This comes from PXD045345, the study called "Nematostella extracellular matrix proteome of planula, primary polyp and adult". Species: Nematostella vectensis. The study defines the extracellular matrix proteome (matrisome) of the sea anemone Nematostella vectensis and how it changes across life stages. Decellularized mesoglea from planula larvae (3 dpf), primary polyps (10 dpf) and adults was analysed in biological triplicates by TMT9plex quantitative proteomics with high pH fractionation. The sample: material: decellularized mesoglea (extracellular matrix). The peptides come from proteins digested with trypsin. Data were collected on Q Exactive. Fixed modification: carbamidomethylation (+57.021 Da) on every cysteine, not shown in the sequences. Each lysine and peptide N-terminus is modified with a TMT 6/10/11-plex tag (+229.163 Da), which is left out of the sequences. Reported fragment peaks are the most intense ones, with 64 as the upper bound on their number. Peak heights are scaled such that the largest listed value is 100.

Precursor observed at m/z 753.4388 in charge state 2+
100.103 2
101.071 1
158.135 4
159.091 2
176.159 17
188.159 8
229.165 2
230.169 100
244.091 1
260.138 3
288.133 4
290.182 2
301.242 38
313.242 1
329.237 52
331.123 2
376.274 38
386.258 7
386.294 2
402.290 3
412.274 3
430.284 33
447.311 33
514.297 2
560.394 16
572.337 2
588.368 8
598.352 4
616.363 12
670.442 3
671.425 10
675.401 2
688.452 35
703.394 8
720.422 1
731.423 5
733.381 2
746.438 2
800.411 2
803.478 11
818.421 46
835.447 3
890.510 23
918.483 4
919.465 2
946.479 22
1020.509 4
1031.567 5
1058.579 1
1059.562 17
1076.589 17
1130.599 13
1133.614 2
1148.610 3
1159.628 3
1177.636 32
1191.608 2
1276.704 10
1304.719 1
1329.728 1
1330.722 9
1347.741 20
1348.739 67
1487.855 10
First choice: VTWSDQLAK
P(correct): 99%
Chemical formula: C63[13C]8H114N14[15N]2O19
Mass error: -1.6 ppm
Bond coverage: 8 of 8
Protein: SCP domain-containing protein (NEMVEDRAFT_v1g214210, A7SLP0)
Location: 23-31
Assigned peaks: 101.071 = immonium Q; 159.091 = immonium W; 230.169 = intact tag; 244.091 = internal-DQ; 260.138 = internal-TW-CO; 288.133 = internal-TW; 301.242 = a1; 329.237 = b1; 331.123 = internal-SDQ; 376.274 = y1; 402.290 = a2; 412.274 = b2-H2O; 430.284 = b2; 447.311 = y2; 560.394 = y3; 588.368 = a3; 598.352 = b3-H2O; 616.363 = b3; 670.442 = y4-H2O; 671.425 = y4-NH3; 675.401 = a4; 688.452 = y4; 703.394 = b4; 800.411 = b5-H2O; 803.478 = y5; 818.421 = b5; 890.510 = y6; 918.483 = a6; 946.479 = b6; 1031.567 = a7; 1058.579 = y7-H2O; 1059.562 = b7; 1076.589 = y7; 1130.599 = b8; 1159.628 = y8-H2O; 1177.636 = y8